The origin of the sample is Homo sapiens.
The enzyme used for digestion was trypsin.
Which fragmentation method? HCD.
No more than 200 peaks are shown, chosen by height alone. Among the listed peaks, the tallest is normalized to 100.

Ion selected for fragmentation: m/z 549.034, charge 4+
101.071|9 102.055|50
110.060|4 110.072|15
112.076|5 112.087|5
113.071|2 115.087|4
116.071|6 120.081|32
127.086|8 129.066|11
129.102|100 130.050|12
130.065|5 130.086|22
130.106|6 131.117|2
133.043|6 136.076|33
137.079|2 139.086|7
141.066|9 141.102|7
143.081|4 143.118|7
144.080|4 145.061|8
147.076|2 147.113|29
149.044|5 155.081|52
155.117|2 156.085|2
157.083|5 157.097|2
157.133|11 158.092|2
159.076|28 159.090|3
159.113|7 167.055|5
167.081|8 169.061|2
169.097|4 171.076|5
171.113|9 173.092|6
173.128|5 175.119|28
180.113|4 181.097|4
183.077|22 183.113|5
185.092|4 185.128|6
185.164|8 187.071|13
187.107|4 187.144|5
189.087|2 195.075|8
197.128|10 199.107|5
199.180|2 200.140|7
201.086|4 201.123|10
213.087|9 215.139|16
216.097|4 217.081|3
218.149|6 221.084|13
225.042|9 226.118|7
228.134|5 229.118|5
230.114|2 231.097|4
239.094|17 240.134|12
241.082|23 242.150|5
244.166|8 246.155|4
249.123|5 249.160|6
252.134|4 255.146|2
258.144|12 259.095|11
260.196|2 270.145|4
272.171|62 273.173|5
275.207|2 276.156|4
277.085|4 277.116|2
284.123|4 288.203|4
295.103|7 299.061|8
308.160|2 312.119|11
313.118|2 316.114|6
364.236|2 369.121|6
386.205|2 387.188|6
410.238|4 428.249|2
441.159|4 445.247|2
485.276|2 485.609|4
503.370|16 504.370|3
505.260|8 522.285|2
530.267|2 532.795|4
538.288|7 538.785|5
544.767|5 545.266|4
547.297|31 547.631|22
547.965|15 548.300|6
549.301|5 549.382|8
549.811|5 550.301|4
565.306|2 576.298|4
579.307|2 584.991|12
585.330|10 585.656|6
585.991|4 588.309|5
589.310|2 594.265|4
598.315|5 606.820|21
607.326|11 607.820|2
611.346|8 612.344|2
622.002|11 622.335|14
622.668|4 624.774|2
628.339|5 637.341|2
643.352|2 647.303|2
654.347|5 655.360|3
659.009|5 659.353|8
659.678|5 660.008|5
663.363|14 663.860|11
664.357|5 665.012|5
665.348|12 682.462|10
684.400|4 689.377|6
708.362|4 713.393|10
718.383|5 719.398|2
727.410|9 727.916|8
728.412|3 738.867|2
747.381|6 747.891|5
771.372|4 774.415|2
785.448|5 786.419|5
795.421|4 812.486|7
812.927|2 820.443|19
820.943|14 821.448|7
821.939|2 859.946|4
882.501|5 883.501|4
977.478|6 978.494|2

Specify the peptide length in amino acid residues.
It contains 19 residues.

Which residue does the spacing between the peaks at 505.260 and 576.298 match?
The separation is 71.038, consistent with alanine (A) at residue mass 71.037.

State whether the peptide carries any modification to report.
Yes, record cyclisation to pyroglutamate on the N-terminus.

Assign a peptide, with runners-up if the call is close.
- (-17.03)-QAEEIGEKLHRTELATQEK | confident, 99%

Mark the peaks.
147.113  y1
276.156  y2
505.260  y4
576.298  y5
689.377  y6
538.288  y9 2+
606.820  y10 2+
663.363  y11 2+
727.410  y12 2+
485.276  y12 3+
820.443  y14 2+
547.297  y14 3+
584.991  y15 3+
183.077  b2
312.119  b3
441.159  b4
129.102  y1-H2O
130.086  y1-NH3
258.144  y2-H2O
386.205  y3-H2O
387.188  y3-NH3
155.081  a2
284.123  a3
428.249  internal IGEK
101.071  imm(Q)
102.055  imm(E)
110.072  imm(H)
112.087  imm(R-NH3)
156.085  a2 isotope
538.785  y9 2+ isotope
547.631  y14 3+ isotope
547.965  y14 3+ 2nd isotope
548.300  y14 3+ 3rd isotope
585.330  y15 3+ isotope
607.326  y10 2+ isotope
663.860  y11 2+ isotope
664.357  y11 2+ 2nd isotope
727.916  y12 2+ isotope
728.412  y12 2+ 2nd isotope
820.943  y14 2+ isotope
821.448  y14 2+ 2nd isotope